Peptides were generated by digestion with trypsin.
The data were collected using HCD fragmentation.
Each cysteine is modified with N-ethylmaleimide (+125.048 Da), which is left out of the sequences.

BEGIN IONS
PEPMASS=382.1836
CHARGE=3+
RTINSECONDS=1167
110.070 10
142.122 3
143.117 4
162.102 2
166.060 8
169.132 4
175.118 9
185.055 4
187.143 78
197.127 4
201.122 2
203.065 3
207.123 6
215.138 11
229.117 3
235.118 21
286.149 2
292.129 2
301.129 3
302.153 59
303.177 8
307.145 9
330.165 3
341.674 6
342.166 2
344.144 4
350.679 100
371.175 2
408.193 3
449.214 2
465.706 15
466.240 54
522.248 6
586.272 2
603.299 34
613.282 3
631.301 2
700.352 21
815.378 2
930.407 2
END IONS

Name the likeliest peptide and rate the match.
TLDDPHYQR [almost certain]

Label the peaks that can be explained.
imm H 110.070; y1 175.118; a2 187.143; b2-H2O 197.127; int(LD-CO) 201.122; int(PH-CO) 207.123; b2 215.138; int(LD) 229.117; int(PH) 235.118; y2-NH3 286.149; int(YQ) 292.129; int(HY) 301.129; y4²⁺ 302.153; y2 303.177; b3 330.165; y5-NH3²⁺ 342.166; int(LDD) 344.144; y5²⁺ 350.679; y6²⁺ 408.193; y3-NH3 449.214; y7²⁺ 465.706; y3 466.240; y8²⁺ 522.248; y4-NH3 586.272; y4 603.299; y5 700.352; y6 815.378; y7 930.407

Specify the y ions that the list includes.
y1, y2, y3, y4, y5, y6, y7 and y8.